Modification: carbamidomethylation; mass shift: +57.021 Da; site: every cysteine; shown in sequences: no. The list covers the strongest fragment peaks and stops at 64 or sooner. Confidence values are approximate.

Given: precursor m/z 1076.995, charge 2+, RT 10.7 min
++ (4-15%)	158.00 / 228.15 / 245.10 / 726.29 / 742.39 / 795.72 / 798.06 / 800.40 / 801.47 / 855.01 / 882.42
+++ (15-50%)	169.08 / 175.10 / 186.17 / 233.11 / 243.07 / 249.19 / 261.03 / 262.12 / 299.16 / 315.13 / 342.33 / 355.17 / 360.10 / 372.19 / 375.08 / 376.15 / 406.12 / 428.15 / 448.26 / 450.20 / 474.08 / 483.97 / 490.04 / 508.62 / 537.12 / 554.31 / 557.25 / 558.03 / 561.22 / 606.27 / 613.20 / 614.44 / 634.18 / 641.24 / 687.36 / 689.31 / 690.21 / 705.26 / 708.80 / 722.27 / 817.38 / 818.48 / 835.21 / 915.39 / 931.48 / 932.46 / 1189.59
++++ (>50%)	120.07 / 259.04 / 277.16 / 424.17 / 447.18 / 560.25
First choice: FEM[Oxidation]LNAELEENQELANSR [99%]
Modifications: oxidation on M3
Molecular formula: C89H141N25O35S
Explained intensity: 45%
Bond coverage: 12 of 17
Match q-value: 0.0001
Observed mass: 2151.975 Da
Order taken from the database: F1-E2, N5-A6, E7-L8, N16-S17
What each peak is: y1 +R (175.10), y3 +NS (376.15), y4 +A (447.18), y5 +L (560.25), y6 +E (689.31), y7 +Q (817.38), y8 +N (931.48), y10 +EE (1189.59), b2 +FE (277.16), b3 +M[Oxidation] (424.17), b4 +L (537.12), b6 +NA (722.27), y2-NH3 (245.10), y7-NH3 (800.40), b2-H2O (259.04), b3-H2O (406.12), b5-NH3 (634.18), b6-NH3 (705.26), a2 (249.19), y4 iso1 (448.26), y6 iso1 (690.21)

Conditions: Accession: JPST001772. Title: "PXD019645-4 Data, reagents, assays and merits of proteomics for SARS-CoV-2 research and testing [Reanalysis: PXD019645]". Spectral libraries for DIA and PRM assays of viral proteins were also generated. Digestion of the proteins employed trypsin. Instrument = Orbitrap Fusion Lumos. Low-resolution MS/MS; allow 0.5 m/z on fragment masses.